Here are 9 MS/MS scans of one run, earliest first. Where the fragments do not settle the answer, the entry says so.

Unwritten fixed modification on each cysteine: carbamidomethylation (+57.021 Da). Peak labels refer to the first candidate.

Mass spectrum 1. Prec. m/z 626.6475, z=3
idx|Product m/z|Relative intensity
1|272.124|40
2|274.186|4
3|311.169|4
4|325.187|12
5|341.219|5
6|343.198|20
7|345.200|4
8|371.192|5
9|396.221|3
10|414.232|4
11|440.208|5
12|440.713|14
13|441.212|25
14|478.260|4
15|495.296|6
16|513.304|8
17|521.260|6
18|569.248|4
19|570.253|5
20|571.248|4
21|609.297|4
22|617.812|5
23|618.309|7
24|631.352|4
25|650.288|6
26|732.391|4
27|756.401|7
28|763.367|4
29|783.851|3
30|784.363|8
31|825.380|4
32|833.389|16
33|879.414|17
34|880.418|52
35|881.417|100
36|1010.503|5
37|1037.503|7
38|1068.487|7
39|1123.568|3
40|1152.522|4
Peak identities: 631.352 y6; 732.391 y7 +T; 783.851 y13^2; 833.389 y14^2 +V; 756.401 b6-NH3
Sequence: LVVW(diox)DKDEETGAQSIR, 0.35 or none of these, 0.65

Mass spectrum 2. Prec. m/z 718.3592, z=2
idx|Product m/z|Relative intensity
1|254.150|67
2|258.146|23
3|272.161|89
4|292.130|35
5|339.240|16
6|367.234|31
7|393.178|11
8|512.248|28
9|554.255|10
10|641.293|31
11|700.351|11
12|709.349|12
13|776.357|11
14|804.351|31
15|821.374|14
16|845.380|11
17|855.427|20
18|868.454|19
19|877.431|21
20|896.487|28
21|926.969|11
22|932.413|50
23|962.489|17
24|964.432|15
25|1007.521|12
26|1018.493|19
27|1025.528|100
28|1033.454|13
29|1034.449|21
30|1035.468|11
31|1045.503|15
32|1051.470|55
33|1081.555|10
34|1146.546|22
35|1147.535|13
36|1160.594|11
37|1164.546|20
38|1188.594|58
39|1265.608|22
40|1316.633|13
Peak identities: 776.357 y6; 964.432 y8 +TS; 1051.470 y9 +S; 1164.546 y10 +I; 1265.608 y11 +T; 272.161 b3 +GIT; 896.487 b9; 1025.528 b10 +E; 1188.594 b11 +Y; 1316.633 b12 +Q; 393.178 y3-H2O; 845.380 y7-H2O; 1033.454 y9-H2O; 1034.449 y9-NH3; 1146.546 y10-H2O; 1147.535 y10-NH3; 254.150 b3-H2O; 367.234 b4-H2O; 1007.521 b10-H2O; 1160.594 a11; 709.349 parent-H2O^2; 292.130 internal-YQ
Sequence: GITISTSHVEYQT, 0.99
Mods: none | Molecular formula: C62H98N16O23 | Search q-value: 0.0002

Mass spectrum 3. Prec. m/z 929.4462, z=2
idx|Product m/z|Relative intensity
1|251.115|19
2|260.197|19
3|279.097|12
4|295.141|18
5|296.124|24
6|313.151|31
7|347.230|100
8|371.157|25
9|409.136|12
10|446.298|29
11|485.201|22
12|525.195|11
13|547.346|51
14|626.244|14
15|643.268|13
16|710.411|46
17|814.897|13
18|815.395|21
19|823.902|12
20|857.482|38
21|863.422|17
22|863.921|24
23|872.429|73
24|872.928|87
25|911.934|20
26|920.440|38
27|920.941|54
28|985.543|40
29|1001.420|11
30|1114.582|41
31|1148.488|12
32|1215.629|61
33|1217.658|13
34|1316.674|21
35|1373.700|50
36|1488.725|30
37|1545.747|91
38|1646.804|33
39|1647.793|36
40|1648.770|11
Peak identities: 260.197 y2 +IK; 347.230 y3 +S; 446.298 y4 +V; 547.346 y5 +T; 710.411 y6 +Y; 857.482 y7 +F; 985.543 y8 +Q; 1114.582 y9 +E; 1215.629 y10 +T; 1316.674 y11 +T; 1373.700 y12 +G; 1488.725 y13 +D; 1545.747 y14 +G; 1646.804 y15 +T; 823.902 y15^2; 872.429 y16^2 +P; 313.151 b3 +NPT; 485.201 b5 +GD; 643.268 b7 +GT; 1001.420 b10 +TEQ; 1148.488 b11 +F; 814.897 y15-H2O^2; 815.395 y15-NH3^2; 863.422 y16-H2O^2; 863.921 y16-NH3^2; 295.141 b3-H2O; 296.124 b3-NH3; 525.195 b6-NH3; 626.244 b7-NH3; 920.440 parent-H2O^2; 920.941 parent-NH3^2; 371.157 internal-PTGD; 872.928 y16^2 iso1
Sequence: NPTGDGTTEQFYTVSIK, 0.99
Mods: none | Molecular formula: C81H124N20O30 | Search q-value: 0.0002 | Protein: Protein ImpD (MXAN_4809, Q1D303) | Organism: Myxococcus xanthus

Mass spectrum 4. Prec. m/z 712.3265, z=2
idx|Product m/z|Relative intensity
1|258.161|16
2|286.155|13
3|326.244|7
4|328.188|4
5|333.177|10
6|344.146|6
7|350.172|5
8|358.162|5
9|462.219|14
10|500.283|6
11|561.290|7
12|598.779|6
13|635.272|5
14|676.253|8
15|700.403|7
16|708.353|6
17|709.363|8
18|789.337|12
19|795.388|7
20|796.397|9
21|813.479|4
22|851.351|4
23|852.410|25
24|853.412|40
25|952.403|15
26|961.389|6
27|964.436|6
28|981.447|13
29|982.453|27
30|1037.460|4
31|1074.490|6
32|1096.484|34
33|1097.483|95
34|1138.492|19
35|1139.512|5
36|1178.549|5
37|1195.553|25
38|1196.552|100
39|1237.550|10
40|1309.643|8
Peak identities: 350.172 y3 +YPA; 1037.460 y8; 1138.492 y9 +T; 286.155 b2 +VW; 961.389 b7; 1074.490 b8 +I; 1237.550 b9 +Y; 258.161 a2
Sequence: VWTNCYHIYPA, 0.80 or none of these, 0.20

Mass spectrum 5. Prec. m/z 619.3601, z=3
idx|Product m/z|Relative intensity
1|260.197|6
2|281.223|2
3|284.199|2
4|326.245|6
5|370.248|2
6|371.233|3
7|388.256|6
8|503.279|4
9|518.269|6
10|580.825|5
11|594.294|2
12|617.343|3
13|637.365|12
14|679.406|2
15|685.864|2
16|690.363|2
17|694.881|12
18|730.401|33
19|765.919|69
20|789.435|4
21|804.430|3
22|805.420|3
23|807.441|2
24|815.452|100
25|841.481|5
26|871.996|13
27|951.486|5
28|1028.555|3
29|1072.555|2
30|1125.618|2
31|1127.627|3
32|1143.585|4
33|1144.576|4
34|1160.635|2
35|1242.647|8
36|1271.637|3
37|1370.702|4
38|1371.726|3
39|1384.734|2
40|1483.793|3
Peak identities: 260.197 y2 +LK; 388.256 y3 +Q; 503.279 y4 +D; 841.481 y8; 1160.635 y10 +YR; 580.825 y10^2; 637.365 y11^2 +I; 694.881 y12^2 +D; 730.401 y13^2 +A; 765.919 y14^2 +A; 815.452 y15^2 +V; 871.996 y16^2 +L; 326.245 b3 +LLV; 370.248 y3-H2O; 371.233 y3-NH3; 1371.726 y12-NH3; 284.199 internal-LVA
Sequence: LLVAADIYRPAAVDQLK, 0.99
Mods: none | Molecular formula: C85H142N22O24 | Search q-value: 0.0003 | Protein: Signal recognition particle protein (ffh, Q1D2W0) | Organism: Myxococcus xanthus

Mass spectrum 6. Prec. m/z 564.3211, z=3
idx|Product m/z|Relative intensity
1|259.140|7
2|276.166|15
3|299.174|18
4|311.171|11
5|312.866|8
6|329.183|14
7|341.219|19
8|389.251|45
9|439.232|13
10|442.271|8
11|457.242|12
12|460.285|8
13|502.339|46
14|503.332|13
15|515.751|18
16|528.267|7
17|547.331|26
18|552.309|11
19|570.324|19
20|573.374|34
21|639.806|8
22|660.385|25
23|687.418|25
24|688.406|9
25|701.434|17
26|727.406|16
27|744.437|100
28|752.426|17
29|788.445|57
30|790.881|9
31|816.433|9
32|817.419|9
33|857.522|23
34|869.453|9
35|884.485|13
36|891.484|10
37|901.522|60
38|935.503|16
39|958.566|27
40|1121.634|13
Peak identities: 276.166 y2 +TR; 389.251 y3 +L; 502.339 y4 +L; 573.374 y5 +A; 687.418 y6 +N; 744.437 y7 +G; 857.522 y8 +L; 958.566 y9 +T; 1121.634 y10 +Y; 329.183 b4; 457.242 b5 +Q; 570.324 b6 +I; 259.140 y2-NH3; 727.406 y7-NH3; 311.171 b4-H2O; 439.232 b5-H2O; 552.309 b6-H2O; 816.433 b8-H2O; 817.419 b8-NH3; 299.174 internal-AVQ; 341.219 internal-VQI
Sequence: SAAVQIYTLGNALLTR, 0.99
Mods: none | Molecular formula: C75H127N21O23 | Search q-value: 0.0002 | Protein: Tetratricopeptide repeat protein (MXAN_3218, Q1D7F6) | Organism: Myxococcus xanthus

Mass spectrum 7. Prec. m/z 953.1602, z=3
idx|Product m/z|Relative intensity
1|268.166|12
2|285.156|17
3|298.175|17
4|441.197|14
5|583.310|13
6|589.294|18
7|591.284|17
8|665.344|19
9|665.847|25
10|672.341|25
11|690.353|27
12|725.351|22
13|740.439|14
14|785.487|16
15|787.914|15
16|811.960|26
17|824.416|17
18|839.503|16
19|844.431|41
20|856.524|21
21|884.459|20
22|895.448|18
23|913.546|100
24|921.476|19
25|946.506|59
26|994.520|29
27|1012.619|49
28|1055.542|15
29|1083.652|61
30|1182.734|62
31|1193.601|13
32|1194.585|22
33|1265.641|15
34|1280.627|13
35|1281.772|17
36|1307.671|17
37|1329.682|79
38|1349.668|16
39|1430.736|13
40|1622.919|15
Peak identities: 589.294 y5; 946.506 y8 +PFL; 1329.682 y12; 665.344 y12^2; 1430.736 y13 +T; 844.431 y15^2 +QE; 298.175 b3-H2O; 583.310 b6-H2O; 268.166 internal-LGP; 665.847 y12^2 iso1
Sequence: TTLADVSLTLGPQETPNTAPFLVEGER picked at isotope +1, 0.60 or none of these, 0.40

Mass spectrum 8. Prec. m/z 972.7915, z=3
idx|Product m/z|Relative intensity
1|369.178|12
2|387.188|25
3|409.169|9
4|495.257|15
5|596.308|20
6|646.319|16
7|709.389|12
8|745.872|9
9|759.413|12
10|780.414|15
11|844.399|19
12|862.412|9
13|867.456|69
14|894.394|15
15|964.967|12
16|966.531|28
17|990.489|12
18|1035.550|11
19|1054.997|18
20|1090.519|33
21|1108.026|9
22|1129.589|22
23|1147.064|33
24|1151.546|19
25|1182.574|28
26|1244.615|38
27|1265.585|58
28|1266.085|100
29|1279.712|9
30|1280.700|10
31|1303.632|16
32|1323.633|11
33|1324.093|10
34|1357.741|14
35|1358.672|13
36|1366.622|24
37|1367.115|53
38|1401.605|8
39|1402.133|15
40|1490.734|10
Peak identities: 495.257 y5; 596.308 y6 +T; 709.389 y7 +I; 780.414 y8 +A; 867.456 y9 +S; 966.531 y10 +V; 1129.589 y11 +Y; 1244.615 y12 +D; 862.412 y17^2; 1108.026 y21^2; 1151.546 y22^2 +S; 1265.585 y24^2 +PM; 1366.622 y26^2 +SD; 1402.133 y27^2 +A; 387.188 b4; 369.178 b4-H2O; 1266.085 y24^2 iso1; 1367.115 y26^2 iso1
Sequence: IASDPMSSQYLGGTEIDYVSAITGSGFK + a sodium ion in place of a proton (+21.982 Da) (site open), 0.90
Protein: HesB/YadR/YfhF family protein (MXAN_2589, Q1D965) | Organism: Myxococcus xanthus

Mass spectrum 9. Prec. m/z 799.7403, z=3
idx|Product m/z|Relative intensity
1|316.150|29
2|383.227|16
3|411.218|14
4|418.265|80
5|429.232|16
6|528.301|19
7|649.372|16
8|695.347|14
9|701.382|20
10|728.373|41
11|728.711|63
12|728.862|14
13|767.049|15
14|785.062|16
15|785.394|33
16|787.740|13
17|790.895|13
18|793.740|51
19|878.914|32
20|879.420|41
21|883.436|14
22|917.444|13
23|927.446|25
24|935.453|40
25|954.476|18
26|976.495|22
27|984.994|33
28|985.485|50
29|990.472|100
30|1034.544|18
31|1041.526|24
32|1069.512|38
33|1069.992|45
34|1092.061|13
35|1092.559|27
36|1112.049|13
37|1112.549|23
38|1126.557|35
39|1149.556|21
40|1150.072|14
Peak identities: -
Sequence: not identified

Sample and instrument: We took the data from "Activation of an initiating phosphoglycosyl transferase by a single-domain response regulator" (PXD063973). Origin (species): Myxococcus xanthus DK 1622. Sample conditions: strain: DK1622 background; material: cells. Digest: trypsin. Precursors were fragmented using HCD; instrument: Orbitrap Exploris 480.